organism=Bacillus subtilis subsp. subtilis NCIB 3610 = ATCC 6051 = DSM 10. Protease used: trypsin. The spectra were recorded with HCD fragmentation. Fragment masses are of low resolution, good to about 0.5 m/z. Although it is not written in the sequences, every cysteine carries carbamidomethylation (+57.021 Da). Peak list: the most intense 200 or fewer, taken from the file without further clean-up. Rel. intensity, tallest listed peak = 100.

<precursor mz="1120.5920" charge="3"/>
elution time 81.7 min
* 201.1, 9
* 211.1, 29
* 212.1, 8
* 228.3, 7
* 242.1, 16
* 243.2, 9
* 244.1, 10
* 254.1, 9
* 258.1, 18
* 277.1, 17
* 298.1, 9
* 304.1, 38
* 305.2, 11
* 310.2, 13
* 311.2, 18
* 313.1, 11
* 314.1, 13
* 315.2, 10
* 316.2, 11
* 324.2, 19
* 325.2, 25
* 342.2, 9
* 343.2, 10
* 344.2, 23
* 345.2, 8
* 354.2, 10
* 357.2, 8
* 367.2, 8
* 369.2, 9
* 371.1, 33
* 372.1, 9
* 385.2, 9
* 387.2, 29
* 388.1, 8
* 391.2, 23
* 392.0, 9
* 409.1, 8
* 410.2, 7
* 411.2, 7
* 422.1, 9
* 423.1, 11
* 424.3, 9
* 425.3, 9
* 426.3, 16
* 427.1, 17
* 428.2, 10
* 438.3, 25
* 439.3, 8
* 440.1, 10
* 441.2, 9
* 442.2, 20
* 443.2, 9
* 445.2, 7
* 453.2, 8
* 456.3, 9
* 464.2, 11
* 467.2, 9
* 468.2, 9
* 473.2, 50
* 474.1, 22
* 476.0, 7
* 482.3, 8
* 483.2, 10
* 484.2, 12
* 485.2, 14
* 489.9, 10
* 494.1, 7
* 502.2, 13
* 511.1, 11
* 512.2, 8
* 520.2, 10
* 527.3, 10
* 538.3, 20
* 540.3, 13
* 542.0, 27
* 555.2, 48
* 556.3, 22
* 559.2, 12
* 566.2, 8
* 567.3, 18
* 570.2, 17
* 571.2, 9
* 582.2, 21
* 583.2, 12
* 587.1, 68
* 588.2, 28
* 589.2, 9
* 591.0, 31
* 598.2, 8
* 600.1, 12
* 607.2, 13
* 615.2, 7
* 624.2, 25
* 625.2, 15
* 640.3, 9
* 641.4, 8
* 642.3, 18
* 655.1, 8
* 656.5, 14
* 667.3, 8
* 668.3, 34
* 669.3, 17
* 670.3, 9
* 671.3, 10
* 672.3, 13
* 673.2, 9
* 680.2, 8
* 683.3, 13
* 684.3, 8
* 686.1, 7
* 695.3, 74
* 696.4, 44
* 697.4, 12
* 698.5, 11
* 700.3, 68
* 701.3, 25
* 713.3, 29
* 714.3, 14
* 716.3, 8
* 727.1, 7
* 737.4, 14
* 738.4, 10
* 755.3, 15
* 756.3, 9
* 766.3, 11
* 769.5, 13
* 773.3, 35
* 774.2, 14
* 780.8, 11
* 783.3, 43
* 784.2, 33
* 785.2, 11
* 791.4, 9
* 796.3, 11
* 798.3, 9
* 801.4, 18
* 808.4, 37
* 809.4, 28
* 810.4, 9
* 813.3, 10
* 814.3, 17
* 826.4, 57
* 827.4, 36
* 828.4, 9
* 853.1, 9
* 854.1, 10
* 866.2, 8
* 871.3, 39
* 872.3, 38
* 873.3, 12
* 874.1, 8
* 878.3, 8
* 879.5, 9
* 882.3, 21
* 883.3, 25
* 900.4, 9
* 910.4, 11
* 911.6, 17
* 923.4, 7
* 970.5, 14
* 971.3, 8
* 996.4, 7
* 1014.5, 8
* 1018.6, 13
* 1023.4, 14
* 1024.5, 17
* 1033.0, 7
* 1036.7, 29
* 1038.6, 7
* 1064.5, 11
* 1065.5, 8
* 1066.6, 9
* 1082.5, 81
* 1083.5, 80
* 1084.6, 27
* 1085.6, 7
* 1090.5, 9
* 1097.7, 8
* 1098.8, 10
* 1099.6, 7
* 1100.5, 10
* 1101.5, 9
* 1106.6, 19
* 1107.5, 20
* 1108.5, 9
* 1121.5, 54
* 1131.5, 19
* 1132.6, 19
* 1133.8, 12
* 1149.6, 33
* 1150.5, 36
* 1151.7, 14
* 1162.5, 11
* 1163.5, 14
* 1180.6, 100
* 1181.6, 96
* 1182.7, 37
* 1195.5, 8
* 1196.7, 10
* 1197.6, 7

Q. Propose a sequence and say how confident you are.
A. IALQELSAPLIPVFENITVMPLVGTIDT[Phospho]ER (confidence 98%)

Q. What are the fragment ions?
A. y10 (1180.6), y10-H3PO4 (1082.5), b8 (826.4), b5 (555.2), y7 (871.3), y2 (304.1), b8-H2O (808.4), b8 iso1 (827.4), y7-H3PO4 (773.3), b6 (668.3), b11 (1149.6), y5 (713.3), b5 iso1 (556.3), y6 (814.3), b6 iso1 (669.3), b4 (426.3), y5 iso1 (714.3), y3 (485.2), y7-H3PO4 iso1 (774.2), b7-H2O (737.4), y4-H3PO4 (502.2), y4 (600.1), y20^2+ or y10-H2O (1162.5), b3 (298.1), b22^2+ (1195.5), b4-NH3 (409.1), y6-H3PO4 (716.3), y5-H3PO4 (615.2), b9 (923.4)

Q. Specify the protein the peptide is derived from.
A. RsbT co-antagonist protein RsbRA (rsbRA, P42409), residues 144 to 173.

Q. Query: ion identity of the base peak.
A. m/z 1180.6 is labelled y10, which refers to the last 10 residues (PLVGTIDTER), charge 1+.

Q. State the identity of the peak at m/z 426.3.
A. Assignment for m/z 426.3: b4, i.e. the first 4 residues (IALQ), charge 1+.